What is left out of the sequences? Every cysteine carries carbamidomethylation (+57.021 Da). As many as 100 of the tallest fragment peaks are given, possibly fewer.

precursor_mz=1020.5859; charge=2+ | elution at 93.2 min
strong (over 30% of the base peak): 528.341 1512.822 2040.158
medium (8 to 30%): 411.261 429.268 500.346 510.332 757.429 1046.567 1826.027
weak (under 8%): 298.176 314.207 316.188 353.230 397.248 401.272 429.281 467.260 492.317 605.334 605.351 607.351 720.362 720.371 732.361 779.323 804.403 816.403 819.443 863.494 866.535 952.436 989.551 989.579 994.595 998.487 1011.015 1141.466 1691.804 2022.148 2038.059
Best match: TLTLVPQLQGGLVDGM[Oxidation]ILR
Est. probability: 99%
Other contenders: none
PTMs: oxidation on M16
Formula: C90H158N24O27S
Calculated monoisotopic mass: 2039.1449 Da
Intensity explained: 81%
Bonds covered: 10 of 18
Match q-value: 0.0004
Observed mass: 2039.157 Da
Peptide ends: one end was not made by the enzyme
Fragment ions: {"b3-18": 298.176, "internal-TLV": 314.207, "b3": 316.188, "b4-18": 411.261, "b4": 429.268, "internal-PQLQ": 467.260, "a5": 500.346, "b5-18": 510.332, "b5": 528.341, "y5": 605.351, "y6": 720.371, "y7": 819.443, "b8": 866.535, "y9": 989.551, "b9": 994.595, "y10": 1046.567, "y14": 1512.822, "y17": 1826.027, "parent": 2040.158}

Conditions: Digestion protease: trypsin. The peptides were measured on timsTOF HT.